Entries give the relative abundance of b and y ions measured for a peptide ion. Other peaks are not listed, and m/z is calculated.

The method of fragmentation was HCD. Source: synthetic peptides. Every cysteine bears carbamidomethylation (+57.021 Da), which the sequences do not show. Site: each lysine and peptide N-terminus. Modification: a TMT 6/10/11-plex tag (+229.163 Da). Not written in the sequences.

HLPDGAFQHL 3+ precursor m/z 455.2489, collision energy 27
132.10 2 y1
184.12 4 b1++
240.66 6 b2++
269.16 27 y2
272.65 1 y4++
289.19 2 b3++
346.70 16 b4++
367.23 100 b1
375.21 12 b5++
397.22 6 y3
410.73 15 b6++
442.72 49 y8++
480.31 94 b2
484.26 4 b7++
499.26 1 y9++
544.29 10 y4
548.29 6 b8++
615.32 2 y5
672.35 16 y6
692.39 2 b4
749.41 2 b5
787.37 15 y7
820.45 4 b6
884.43 8 y8
967.52 2 b7

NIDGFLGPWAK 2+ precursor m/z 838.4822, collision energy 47
344.21 100 b1
376.28 40 y1
447.31 34 y2
457.30 17 b2
572.32 54 b3
629.35 39 b4
633.39 6 y3
730.44 11 y4
776.41 21 b5
787.47 11 y5
889.50 6 b6
900.55 2 y6
946.52 7 b7
1104.64 2 y8

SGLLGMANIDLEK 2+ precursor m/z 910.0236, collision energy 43
317.20 34 b1
374.22 84 b2
376.28 68 y1
487.31 100 b3
505.32 24 y2
600.39 41 b4
618.40 42 y3
657.41 58 b5
733.43 16 y4
788.45 26 b6
846.51 5 y5
859.49 16 b7
960.56 5 y6
973.53 17 b8
1031.59 4 y7
1086.62 3 b9
1162.63 2 y8
1201.64 10 b10
1219.66 4 y9
1314.73 1 b11
1332.74 1 y10

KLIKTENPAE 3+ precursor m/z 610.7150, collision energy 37
148.06 13 y1
219.10 21 y2
294.22 24 b1++
316.15 58 y3
350.76 29 b2++
407.30 18 b3++
430.19 5 y4
585.93 21 b4++
587.43 16 b1
636.45 11 b5++
700.51 13 b2
700.98 34 b6++
758.00 100 b7++
813.60 5 b3
1017.54 5 y7

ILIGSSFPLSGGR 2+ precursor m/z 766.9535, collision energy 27
175.12 17 y1
289.16 3 y3
343.25 100 b1
376.19 6 y4
456.34 76 b2
569.42 70 b3
586.33 19 y6
626.44 14 b4
713.48 11 b5
733.40 13 y7
800.51 13 b6
820.43 12 y8
907.46 14 y9
947.58 28 b7
964.48 80 y10
1077.57 47 y11
1157.71 8 b9
1190.65 72 y12
1244.75 6 b10
1358.79 7 b12

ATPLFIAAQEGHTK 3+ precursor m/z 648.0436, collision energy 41
301.21 15 b1
307.69 6 y3++
336.21 3 y4++
376.28 31 y1
400.73 2 y5++
402.26 44 b2
477.32 55 y2
499.31 1 b3
500.27 2 y7++
535.79 1 y8++
612.39 87 b4
614.38 14 y3
671.40 23 y4
759.46 100 b5
800.45 13 y5
872.54 16 b6
928.50 4 y6
943.58 12 b7
999.54 6 y7
1014.62 5 b8
1070.58 5 y8
1142.68 1 b9
1183.66 2 y9

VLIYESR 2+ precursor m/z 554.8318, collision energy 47
175.12 66 y1
262.15 100 y2
329.24 77 b1
391.19 5 y3
442.32 95 b2
554.26 7 y4
555.41 44 b3
667.34 5 y5
718.47 7 b4
780.43 7 y6
847.51 2 b5

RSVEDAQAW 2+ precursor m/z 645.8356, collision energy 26
205.10 19 y1
276.13 18 y2
351.21 6 b4++
404.19 2 y3
408.72 60 b5++
444.24 6 b6++
475.23 5 y4
508.27 72 b7++
543.79 100 b8++
701.41 4 b4
816.44 23 b5
887.48 9 b6
1015.54 38 b7
1086.57 28 b8

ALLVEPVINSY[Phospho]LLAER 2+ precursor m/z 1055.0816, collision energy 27
175.12 12 y1
301.21 17 b1
304.16 4 y2
375.20 6 y3
414.29 36 b2
488.28 4 y4
527.38 55 b3
601.37 2 y5
626.44 67 b4
677.84 2 y11++
755.49 100 b5
844.40 3 y6
931.43 4 y7
951.61 14 b7
1045.47 10 y8
1158.56 8 y9
1178.73 3 b9
1257.62 3 y10
1354.68 69 y11
1483.72 24 y12
1582.79 19 y13
1621.88 3 b12
1695.87 11 y14
1808.96 6 y15
1935.04 5 b15